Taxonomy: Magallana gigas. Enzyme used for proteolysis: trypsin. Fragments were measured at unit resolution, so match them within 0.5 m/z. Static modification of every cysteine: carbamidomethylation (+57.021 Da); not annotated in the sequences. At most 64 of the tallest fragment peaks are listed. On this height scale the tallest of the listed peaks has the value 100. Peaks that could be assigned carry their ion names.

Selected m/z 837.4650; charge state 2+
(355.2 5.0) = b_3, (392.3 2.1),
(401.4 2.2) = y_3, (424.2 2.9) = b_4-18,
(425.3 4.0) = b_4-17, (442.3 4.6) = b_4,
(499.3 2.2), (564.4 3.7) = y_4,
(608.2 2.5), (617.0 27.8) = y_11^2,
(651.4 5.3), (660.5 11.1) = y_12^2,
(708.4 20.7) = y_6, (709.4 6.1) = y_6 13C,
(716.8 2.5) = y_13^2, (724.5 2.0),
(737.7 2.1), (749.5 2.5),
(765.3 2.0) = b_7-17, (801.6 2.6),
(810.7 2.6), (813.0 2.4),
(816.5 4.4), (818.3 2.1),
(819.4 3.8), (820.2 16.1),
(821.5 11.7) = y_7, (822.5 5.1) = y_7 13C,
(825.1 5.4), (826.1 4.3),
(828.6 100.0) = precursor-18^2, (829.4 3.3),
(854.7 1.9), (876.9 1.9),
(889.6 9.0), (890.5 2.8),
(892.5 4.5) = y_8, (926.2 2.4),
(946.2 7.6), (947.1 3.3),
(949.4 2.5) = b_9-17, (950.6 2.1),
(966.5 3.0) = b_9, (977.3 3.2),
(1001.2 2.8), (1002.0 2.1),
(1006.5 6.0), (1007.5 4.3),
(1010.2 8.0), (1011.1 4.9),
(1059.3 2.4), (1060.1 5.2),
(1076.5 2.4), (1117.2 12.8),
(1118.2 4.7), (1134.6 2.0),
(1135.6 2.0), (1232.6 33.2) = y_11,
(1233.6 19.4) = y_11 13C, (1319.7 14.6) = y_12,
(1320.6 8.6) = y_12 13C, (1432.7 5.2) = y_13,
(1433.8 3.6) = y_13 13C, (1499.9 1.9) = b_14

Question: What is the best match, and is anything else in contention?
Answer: QLLSPENALGSYLIR (0.99)

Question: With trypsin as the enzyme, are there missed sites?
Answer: None present.